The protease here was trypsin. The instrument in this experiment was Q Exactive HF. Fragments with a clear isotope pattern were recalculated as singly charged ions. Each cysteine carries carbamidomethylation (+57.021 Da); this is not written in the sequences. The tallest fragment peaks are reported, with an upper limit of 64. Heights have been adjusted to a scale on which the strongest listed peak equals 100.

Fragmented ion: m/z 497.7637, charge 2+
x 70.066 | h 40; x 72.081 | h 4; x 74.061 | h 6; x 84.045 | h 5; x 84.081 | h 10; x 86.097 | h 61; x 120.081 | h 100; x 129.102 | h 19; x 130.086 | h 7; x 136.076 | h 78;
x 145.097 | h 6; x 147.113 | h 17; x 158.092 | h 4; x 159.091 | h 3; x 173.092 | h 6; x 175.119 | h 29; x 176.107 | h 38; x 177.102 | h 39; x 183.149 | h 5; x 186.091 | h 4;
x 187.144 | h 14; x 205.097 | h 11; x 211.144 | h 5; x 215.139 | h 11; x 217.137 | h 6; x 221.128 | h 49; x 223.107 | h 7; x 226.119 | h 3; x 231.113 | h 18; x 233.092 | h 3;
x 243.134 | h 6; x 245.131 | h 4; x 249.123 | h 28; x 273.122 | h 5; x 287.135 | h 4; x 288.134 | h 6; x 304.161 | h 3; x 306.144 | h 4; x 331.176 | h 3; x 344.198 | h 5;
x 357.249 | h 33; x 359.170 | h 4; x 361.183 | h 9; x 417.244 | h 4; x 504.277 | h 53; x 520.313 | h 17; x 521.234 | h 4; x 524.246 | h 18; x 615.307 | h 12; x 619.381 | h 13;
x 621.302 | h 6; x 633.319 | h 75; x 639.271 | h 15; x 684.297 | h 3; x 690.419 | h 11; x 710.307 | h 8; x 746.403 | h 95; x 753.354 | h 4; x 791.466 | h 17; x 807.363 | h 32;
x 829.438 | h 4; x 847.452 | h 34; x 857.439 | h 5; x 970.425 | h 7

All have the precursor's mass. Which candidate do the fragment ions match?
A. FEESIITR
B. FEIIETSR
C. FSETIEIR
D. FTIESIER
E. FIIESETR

D, i.e. FTIESIER.

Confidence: very strong, 99%
Matched peaks: 175.12 is y1, 304.16 is y2, 417.24 is y3, 504.28 is y4, 633.32 is y5, 746.40 is y6, 847.45 is y7, 249.12 is b2, 158.09 is y1-17, 287.14 is y2-17, 615.31 is y5-18, 829.44 is y7-18, 231.11 is b2-18, 344.20 is b3-18, 221.13 is a2, 187.14 is TI-28 internal, 215.14 is TI internal, 243.13 is IE internal, 74.06 is immonium T, 84.05 is immonium E-18, 86.10 is immonium L/I, 120.08 is immonium F